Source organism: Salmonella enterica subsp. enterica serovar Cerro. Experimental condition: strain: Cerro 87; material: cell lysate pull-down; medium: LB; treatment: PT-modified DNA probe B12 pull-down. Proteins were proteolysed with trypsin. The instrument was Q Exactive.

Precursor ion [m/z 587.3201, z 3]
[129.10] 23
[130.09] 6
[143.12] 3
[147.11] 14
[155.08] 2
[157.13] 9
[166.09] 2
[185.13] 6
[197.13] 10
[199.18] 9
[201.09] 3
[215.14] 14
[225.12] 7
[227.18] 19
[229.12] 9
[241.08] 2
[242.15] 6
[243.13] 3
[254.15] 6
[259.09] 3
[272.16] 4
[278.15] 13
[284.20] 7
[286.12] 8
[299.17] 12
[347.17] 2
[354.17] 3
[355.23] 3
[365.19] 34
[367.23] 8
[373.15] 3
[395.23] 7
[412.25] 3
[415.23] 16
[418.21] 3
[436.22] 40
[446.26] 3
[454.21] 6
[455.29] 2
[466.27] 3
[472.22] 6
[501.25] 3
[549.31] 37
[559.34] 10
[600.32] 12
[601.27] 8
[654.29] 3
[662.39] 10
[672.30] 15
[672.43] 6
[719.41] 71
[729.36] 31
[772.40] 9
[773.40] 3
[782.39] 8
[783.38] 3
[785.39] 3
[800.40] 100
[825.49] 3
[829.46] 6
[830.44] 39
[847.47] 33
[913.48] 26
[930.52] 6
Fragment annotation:
y1-18	129.10
y1-17	130.09
y1	147.11
internal-PG	155.08
internal-AI-28	157.13
internal-AI	185.13
internal-II-28	199.18
internal-EA	201.09
internal-II	227.18
internal-VE	229.12
internal-IQ	242.15
internal-IAS-18	254.15
internal-IAS	272.16
y2	278.15
internal-GII	284.20
internal-PGM	286.12
internal-IQG	299.17
y3-18	347.17
internal-GIIA	355.23
y3	365.19
internal-PGMS	373.15
internal-IQGI	412.25
y8-18^2	415.23
y4-18	418.21
y4	436.22
internal-PGMSV	472.22
b5	501.25
y5	549.31
b6	600.32
internal-PGMSVE	601.27
y6	662.39
y7	719.41
b7	729.36
a8	772.40
b8-18	782.39
b8-17	783.38
b8	800.40
y8-18	829.46
y8-17	830.44
y8	847.47
b9	913.48
Shortlist:
* KPGMSVEAIQGIIASMK [99%]
Calculated monoisotopic mass: 1758.9372 Da
Share of listed intensity explained: 84%
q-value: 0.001
Specificity: one end was not made by the enzyme
Residues whose order the peaks leave open: K1-S5